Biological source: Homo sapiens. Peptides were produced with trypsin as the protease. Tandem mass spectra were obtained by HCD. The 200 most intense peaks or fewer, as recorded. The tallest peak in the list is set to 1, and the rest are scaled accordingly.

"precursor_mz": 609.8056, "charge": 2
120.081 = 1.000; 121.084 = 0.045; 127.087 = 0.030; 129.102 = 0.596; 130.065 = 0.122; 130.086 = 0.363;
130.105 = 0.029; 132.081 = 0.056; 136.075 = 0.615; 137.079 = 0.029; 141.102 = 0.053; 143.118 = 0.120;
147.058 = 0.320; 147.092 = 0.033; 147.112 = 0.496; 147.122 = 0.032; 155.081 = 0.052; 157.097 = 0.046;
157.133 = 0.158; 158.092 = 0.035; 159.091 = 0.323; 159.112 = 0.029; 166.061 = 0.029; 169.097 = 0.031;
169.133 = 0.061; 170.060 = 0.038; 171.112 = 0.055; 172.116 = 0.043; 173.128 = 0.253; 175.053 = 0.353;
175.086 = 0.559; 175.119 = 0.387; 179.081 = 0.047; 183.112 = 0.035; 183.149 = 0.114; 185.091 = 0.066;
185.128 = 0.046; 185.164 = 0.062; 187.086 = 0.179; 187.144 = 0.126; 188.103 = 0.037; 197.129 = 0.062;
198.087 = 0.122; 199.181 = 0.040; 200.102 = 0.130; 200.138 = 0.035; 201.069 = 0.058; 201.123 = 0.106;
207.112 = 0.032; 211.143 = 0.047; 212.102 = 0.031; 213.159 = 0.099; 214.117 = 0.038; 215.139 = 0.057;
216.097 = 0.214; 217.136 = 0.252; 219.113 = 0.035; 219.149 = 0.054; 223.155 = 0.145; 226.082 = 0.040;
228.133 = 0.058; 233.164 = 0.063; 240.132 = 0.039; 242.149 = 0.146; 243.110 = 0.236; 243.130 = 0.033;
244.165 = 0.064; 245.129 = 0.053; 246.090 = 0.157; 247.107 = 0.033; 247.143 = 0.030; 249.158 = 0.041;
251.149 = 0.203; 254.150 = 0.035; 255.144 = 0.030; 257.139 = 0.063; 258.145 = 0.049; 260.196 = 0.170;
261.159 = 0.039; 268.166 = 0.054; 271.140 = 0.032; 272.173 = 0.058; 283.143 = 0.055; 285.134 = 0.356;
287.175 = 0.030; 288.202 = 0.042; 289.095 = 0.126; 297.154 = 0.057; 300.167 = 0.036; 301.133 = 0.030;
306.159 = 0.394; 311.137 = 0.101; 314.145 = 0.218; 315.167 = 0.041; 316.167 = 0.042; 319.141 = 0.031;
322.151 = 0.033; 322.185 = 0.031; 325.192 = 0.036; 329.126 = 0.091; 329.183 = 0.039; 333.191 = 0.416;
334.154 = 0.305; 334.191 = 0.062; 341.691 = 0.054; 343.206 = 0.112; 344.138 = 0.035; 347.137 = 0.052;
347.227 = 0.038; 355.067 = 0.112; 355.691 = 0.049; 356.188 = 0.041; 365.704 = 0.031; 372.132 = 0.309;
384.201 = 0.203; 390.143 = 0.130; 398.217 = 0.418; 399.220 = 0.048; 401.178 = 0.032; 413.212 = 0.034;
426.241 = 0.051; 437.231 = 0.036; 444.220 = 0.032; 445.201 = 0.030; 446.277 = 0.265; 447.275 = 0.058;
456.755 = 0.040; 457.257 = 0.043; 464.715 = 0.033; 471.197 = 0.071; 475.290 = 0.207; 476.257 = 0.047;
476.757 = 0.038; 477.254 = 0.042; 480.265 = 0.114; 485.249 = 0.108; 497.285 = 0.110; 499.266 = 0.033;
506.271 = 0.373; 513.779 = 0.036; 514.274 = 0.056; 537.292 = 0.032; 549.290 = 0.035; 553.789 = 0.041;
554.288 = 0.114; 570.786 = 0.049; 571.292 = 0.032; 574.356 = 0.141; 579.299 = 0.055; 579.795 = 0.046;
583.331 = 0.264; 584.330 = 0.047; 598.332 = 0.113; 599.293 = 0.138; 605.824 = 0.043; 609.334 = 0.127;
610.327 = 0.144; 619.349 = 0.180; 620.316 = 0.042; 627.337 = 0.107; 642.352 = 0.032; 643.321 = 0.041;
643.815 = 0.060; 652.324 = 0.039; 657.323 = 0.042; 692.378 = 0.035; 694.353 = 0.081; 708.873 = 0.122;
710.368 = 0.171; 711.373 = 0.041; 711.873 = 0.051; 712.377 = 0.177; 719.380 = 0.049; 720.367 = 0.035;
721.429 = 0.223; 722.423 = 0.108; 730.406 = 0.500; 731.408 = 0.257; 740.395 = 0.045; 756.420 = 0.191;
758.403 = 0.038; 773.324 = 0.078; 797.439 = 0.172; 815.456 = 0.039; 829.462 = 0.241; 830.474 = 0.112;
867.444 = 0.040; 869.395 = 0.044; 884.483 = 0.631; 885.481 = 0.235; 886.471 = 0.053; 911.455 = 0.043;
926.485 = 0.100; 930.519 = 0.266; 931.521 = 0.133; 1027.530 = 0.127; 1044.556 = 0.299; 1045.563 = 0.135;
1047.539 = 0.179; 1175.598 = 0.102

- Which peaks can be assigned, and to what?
  147.11  y1 +K
333.19  y2 +W
446.28  y3 +I
583.33  y4 +H
730.41  y5 +F
365.70  y5++
829.46  y6 +V
930.52  y7 +T
1044.56  y8 +N
175.05  b1 +[Carbamyl]-M
289.10  b2 +N
390.14  b3 +T
129.10  y1-H2O
130.09  y1-NH3
316.17  y2-NH3
456.76  y7-H2O++
1027.53  y8-NH3
513.78  y8-H2O++
514.27  y8-NH3++
372.13  b3-H2O
471.20  b4-H2O
869.40  b7-NH3
147.06  a1
297.15  int NTV-H2O
315.17  int NTV
384.20  int VFH
398.22  int FHI
437.23  int HIW
485.25  int TVFH
497.29  int VFHI
120.08  imm. F
159.09  imm. W
121.08  imm. F iso1
130.11  y1-H2O iso1
399.22  int FHI iso1
457.26  y7-H2O++ iso1
584.33  y4 iso1
731.41  y5 iso1
931.52  y7 iso1
1045.56  y8 iso1

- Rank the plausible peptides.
  [Carbamyl]-MNTVFHIWK, 99%

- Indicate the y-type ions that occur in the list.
  y1, y2, y3, y4, y5, y6, y7 and y8.